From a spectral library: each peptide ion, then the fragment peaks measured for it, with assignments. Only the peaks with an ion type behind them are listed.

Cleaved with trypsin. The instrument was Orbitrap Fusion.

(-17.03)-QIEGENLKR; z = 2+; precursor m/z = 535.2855
102.055	47	imm(E)
175.118	75	y_1
187.071	23	internal-EG
197.128	98	a_2
225.123	36	b_2
303.213	33	y_2
354.166	24	b_3
358.706	100	y_6++
414.222	75	y_7-H2O++
416.298	25	y_3
423.227	65	y_7++
526.279	41	parent-H2O++
530.341	69	y_4
659.383	19	y_5
699.381	16	y_6-NH3
716.404	98	y_6
845.446	30	y_7
Match probability: 0.99

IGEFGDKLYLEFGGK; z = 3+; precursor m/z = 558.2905
143.117	5	a_2
147.112	9	y_1
171.111	11	b_2
261.154	7	y_3
300.153	6	b_3
408.223	16	y_4
537.266	12	y_5
613.823	8	y_11++
650.347	12	y_6
687.358	33	y_12++
742.872	7	y_13-H2O++
747.358	6	b_7
751.876	12	y_13++
780.389	100	y_14++
813.412	21	y_7
926.495	12	y_8
1023.502	5	b_9
Match probability: 0.99

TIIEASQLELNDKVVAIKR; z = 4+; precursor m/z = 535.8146
175.119	15	y_1
187.144	100	a_2
215.139	61	b_2
242.149	9	internal-QL
243.133	31	internal-IE
401.205	8	internal-IEAS
487.334	19	y_4
521.823	9	y_9++
578.363	19	y_10++
586.405	17	y_5
642.710	9	y_17+++
642.887	24	y_11++
680.398	32	y_18+++
699.428	25	y_12++
754.948	11	y_13-NH3++
763.461	11	y_13++
806.972	31	y_14++
833.978	10	y_15-NH3++
842.492	88	y_15++
898.001	10	y_16-H2O++
907.015	39	y_16++
Match probability: 0.99

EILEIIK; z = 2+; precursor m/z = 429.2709
102.055	7	a_1
129.102	18	y_1-H2O
130.086	24	y_1-NH3
147.113	58	y_1
199.180	10	internal-IL-CO
215.139	72	a_2
225.123	12	b_2-H2O
227.175	8	internal-IL
242.186	7	y_2-H2O
243.134	68	b_2
260.197	51	y_2
308.207	20	y_5++
338.207	28	b_3-H2O
356.218	34	b_3
373.281	56	y_3
467.250	20	b_4-H2O
469.302	3	internal-ILEI
484.312	23	y_4-H2O
502.323	80	y_4
597.396	3	y_5-H2O
615.406	100	y_5
728.490	3	y_6
Match probability: 0.98

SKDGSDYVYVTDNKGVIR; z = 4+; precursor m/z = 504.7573
175.119	6	y_1
216.134	4	b_2
235.144	41	internal-YV-CO
263.139	15	internal-YV
288.203	3	y_2
343.719	15	y_6++
375.115	3	internal-DGSD
377.156	3	b_7++
401.233	8	y_7++
442.751	4	y_8-H2O++
443.246	4	y_8-NH3++
444.293	23	y_4
451.756	68	y_8++
492.286	4	y_9-H2O++
492.781	5	y_9-NH3++
501.291	52	y_9++
572.231	3	b_6-H2O
572.388	6	y_5
573.816	6	y_10-H2O++
574.313	7	y_10-NH3++
582.822	100	y_10++
590.241	22	b_6
632.356	14	y_11++
686.430	14	y_6
725.308	3	a_7
735.294	10	b_7-H2O
753.304	54	b_7
801.456	16	y_7
834.361	4	b_8-H2O
852.371	19	b_8
885.478	5	y_8-NH3
902.503	50	y_8
1001.570	5	y_9
1015.435	4	b_9
Match probability: 0.99